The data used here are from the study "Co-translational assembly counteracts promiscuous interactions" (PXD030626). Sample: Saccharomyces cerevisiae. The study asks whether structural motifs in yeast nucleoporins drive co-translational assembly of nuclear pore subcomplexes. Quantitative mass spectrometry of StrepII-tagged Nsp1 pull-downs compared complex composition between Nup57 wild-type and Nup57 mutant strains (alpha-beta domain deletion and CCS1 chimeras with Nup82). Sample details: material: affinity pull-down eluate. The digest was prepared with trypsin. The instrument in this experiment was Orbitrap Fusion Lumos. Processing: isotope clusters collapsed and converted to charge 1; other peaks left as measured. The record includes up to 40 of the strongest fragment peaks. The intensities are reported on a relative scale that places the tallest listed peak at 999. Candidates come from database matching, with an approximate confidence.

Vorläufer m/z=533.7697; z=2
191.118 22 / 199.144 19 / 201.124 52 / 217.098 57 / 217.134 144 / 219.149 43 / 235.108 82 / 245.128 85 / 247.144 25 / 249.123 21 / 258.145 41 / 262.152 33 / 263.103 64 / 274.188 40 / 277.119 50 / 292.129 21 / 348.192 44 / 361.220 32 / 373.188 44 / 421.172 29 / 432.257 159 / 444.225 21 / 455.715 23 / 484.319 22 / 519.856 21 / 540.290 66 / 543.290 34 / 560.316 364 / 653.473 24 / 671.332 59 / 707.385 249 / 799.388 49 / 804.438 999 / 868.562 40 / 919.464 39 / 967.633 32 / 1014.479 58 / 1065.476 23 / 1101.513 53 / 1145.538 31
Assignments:
217.13  internal PF-CO
235.11  a(2)
245.13  internal PF
258.15  internal AVS
262.15  y(2)
263.10  b(2)
361.22  y(3)
373.19  internal PFQ
432.26  y(4)
444.23  internal PFQA
543.29  y(5)-NH3
560.32  y(5)
707.39  y(6)
804.44  y(7)
919.46  y(8)
Peptide matches:
1. FDPFQAVSR, firm, 99%
PTMs: none
Molecular formula: C49H71N13O14
Theoretical neutral mass: 1065.5243 Da
Mass error: +0.5 ppm
Matched intensity: 72%
Bonds covered: 7 of 8
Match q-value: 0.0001
Taxon: Saccharomyces cerevisiae
Order taken from the database: S8-R9